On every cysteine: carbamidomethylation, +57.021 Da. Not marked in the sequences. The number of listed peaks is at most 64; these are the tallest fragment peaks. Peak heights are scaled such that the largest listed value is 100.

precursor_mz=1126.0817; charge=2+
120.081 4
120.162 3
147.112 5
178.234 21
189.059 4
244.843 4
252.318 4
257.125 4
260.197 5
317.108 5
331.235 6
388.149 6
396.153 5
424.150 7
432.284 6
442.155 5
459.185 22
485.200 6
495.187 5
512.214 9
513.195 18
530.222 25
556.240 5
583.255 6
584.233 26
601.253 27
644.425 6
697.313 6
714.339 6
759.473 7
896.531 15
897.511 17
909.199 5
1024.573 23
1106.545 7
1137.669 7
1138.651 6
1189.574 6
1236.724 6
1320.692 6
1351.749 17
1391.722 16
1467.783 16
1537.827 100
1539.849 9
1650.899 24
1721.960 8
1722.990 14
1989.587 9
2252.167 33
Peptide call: AANSDAAIADDVIQHDVLTAIK, 99%
Elemental formula: C96H159N27O35; Intensity explained: 65%; Source protein: Neurofilament heavy polypeptide-like (LOC113499990, A0A7E5W7G3); Position in protein: 158-179; Taxon: Trichoplusia ni; Residues the ladder does not order: A1-N3, S4-D5, A9-D10, V17-L18
Labelled peaks:
120.081 4 ?
120.162 3 ?
147.112 5 y1
178.234 21 ?
189.059 4 ?
244.843 4 ?
252.318 4 ?
257.125 4 b3
260.197 5 y2
317.108 5 int NSD
331.235 6 y3
388.149 6 int ANSD
396.153 5 ?
424.150 7 ?
432.284 6 y4
442.155 5 b5-17
459.185 22 b5
485.200 6 ?
495.187 5 ?
512.214 9 b6-18
513.195 18 b6-17
530.222 25 b6
556.240 5 ?
583.255 6 b7-18
584.233 26 b7-17
601.253 27 b7
644.425 6 y6
697.313 6 b8-17
714.339 6 b8
759.473 7 y7
896.531 15 y8
897.511 17 ?
909.199 5 ?
1024.573 23 y9
1106.545 7 ?
1137.669 7 y10
1138.651 6 ?
1189.574 6 ?
1236.724 6 y11
1320.692 6 ?
1351.749 17 y12
1391.722 16 ?
1467.783 16 ?
1537.827 100 y14
1539.849 9 ?
1650.899 24 y15
1721.960 8 y16
1722.990 14 ?
1989.587 9 ?
2252.167 33 ?

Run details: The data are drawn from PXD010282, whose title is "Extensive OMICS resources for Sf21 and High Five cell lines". Organisms in this study: Spodoptera frugiperda and Trichoplusia ni. Peptides were generated by digestion with trypsin. Peaks come from MaxQuant's processed lists, in which most multiply charged fragments are given as 1+.